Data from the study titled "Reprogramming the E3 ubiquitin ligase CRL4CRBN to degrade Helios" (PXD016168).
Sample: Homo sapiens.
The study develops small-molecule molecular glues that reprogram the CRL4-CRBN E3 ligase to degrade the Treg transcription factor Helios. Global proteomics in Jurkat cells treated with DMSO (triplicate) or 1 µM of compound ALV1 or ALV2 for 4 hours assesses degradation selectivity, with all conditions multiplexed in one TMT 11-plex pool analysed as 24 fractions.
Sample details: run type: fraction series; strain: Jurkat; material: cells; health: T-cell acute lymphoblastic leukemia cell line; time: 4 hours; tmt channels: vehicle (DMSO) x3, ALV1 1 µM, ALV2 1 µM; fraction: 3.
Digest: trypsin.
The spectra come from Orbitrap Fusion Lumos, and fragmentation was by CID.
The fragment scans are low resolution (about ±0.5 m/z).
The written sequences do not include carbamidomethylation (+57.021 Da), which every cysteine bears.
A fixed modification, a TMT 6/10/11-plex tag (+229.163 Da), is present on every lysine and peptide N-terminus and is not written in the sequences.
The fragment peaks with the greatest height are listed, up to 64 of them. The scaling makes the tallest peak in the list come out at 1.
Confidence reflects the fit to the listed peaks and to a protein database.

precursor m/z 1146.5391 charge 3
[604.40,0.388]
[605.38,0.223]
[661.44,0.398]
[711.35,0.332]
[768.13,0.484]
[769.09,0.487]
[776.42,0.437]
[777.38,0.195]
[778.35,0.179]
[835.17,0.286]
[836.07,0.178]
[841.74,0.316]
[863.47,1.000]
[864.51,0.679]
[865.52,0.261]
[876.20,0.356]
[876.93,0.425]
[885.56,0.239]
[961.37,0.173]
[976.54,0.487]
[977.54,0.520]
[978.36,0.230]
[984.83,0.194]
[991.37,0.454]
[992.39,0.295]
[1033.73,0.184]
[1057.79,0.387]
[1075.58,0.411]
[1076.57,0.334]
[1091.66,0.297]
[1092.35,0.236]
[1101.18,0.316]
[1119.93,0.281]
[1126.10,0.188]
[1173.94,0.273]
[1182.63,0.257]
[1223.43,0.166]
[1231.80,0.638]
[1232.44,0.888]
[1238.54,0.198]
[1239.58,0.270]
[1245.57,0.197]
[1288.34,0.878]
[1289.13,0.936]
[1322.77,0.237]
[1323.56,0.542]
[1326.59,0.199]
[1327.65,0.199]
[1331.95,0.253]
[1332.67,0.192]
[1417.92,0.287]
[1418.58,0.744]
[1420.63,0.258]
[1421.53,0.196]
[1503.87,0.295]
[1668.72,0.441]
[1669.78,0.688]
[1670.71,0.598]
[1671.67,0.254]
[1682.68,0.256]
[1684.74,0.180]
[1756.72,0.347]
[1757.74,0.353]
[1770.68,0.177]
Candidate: GHM(ox)VAGYACQ(deam)VDFSPDMSYVISGDGNGK
Probability correct: 0.75
Peaks accounted for: y4 = 604.40, y6 = 776.42, y7 = 863.47, y8 = 976.54, y9 = 1075.58, y10 = 1238.54, y14 = 1668.72, y14++ = 835.17, b7 = 961.37, b10++ = 661.44, b11 = 1420.63, b13 = 1682.68, b14++ = 885.56, b16++ = 991.37, b20++ = 1231.80, b21++ = 1288.34, b22++ = 1331.95, b24++ = 1417.92, b18-H2O++ = 1091.66, b22-H2O++ = 1322.77, y6 M+1 = 777.38, y7 M+1 = 864.51, y9 M+1 = 1076.57, b11 M+1 = 1421.53